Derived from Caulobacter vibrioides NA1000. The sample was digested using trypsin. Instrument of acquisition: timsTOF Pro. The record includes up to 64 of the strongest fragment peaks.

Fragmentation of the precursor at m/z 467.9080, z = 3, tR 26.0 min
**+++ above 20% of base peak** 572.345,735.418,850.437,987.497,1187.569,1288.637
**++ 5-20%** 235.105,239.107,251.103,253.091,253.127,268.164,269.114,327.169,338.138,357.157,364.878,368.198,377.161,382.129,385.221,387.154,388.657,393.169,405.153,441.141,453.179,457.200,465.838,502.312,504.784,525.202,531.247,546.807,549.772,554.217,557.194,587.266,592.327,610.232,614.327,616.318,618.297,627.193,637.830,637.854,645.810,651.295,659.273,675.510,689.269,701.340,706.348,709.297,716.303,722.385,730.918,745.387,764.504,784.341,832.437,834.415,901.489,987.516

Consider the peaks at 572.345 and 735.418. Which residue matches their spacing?
Delta = 163.073; match: tyrosine (Y) (residue mass 163.063).

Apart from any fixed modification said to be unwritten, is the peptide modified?
No.

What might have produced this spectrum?
LTAEHDYAVNLR
Estimated probability: 99%
Alternatives: none

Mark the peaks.
ion	m/z
y5	572.345
y6	735.418
y7	850.437
y8	987.497
y10	1187.569
y11	1288.637
y3-NH3	385.221
y7-H2O	832.437
y9-H2O^2	549.772
b3-H2O	268.164
internal YA	235.105
internal HD	253.091

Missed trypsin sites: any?
No, none.

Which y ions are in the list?
y5, y6, y7, y8, y10 and y11.

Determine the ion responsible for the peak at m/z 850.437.
What appears at m/z 850.437 is y7, namely the last 7 residues (DYAVNLR), charge 1+.